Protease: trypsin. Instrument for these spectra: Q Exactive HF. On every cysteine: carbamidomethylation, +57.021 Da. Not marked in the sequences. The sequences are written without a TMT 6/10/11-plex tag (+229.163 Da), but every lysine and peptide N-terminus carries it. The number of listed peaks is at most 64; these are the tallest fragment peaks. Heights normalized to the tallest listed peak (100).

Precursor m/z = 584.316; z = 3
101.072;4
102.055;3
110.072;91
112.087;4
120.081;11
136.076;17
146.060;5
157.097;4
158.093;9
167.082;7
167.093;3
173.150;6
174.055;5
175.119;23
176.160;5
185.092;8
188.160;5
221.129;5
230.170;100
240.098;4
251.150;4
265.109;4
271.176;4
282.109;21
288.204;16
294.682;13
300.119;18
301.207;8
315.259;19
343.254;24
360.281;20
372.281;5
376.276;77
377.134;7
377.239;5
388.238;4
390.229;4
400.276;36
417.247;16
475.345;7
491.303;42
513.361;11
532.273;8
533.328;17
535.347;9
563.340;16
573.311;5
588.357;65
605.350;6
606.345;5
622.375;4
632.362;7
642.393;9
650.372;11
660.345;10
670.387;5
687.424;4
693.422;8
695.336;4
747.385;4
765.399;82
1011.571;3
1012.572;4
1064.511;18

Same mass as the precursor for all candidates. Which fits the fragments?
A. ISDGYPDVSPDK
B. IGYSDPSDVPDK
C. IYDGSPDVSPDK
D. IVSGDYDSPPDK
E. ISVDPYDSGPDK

Answer: B

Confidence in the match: confident, 99%
Fragment matches: 136.076: imm Y | 157.097: internal-PS-CO | 167.082: internal-PS-H2O | 185.092: internal-PS | 230.170: tag ion | 282.109: internal-SDP-H2O | 294.682: y3^2+ | 300.119: internal-SDP | 315.259: a1 | 343.254: b1 | 372.281: a2 | 376.276: y1 | 400.276: b2 | 491.303: y2 | 535.347: a3 | 563.340: b3 | 588.357: y3 | 622.375: a4 | 632.362: b4-H2O | 650.372: b4 | 687.424: y4 | 747.385: b5-H2O | 765.399: b5 | 1064.511: b8